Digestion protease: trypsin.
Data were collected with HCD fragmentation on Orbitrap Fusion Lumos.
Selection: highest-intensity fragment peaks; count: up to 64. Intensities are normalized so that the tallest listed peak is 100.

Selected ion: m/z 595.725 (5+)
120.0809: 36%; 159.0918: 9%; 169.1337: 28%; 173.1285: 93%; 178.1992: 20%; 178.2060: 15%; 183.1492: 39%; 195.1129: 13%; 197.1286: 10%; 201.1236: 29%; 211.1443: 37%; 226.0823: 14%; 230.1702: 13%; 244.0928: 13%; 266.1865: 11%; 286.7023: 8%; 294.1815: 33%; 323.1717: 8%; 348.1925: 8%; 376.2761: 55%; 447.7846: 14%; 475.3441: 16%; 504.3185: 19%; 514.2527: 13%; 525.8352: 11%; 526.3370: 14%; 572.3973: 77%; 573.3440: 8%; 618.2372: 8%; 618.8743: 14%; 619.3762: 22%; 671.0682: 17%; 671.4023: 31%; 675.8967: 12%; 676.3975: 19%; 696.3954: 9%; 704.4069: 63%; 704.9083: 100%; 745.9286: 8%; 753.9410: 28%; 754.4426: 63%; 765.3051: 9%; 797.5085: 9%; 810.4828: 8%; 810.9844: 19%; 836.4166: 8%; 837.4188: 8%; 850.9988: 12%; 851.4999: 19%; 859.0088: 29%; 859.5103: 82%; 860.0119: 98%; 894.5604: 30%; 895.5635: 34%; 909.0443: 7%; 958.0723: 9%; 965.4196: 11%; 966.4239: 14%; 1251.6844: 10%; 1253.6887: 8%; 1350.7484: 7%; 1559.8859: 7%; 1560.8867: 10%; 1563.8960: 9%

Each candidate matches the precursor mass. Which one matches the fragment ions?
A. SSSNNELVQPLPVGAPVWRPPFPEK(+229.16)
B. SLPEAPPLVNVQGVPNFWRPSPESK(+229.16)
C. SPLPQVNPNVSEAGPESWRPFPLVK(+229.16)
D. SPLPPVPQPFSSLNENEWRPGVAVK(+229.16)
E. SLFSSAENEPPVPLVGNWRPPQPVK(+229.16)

(E)
b and y ions matched in the spectrum: 1 for A, 2 for B, 2 for C, 2 for D and 17 for E.

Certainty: very high
Fragment annotation:
m/z 120.0809: immonium F
m/z 159.0918: immonium W
m/z 173.1285: a2
m/z 201.1236: b2
m/z 230.1702: whole tag
m/z 286.7023: y3++
m/z 294.1815: int. PPV
m/z 323.1717: int. PPQ
m/z 348.1925: b3
m/z 376.2761: y1
m/z 447.7846: y6++
m/z 475.3441: y2
m/z 504.3185: int. PPVPL
m/z 514.2527: int. GNWR
m/z 525.8352: y7++
m/z 526.3370: y7++ 13C
m/z 572.3973: y3
m/z 618.8743: y8++
m/z 675.8967: y9++
m/z 676.3975: y9++ 13C
m/z 704.4069: y10++
m/z 704.9083: y10++ 13C
m/z 753.9410: y11++
m/z 797.5085: y5
m/z 810.4828: y12++
m/z 859.0088: y13++
m/z 894.5604: y6
m/z 895.5635: y6 13C
m/z 965.4196: b9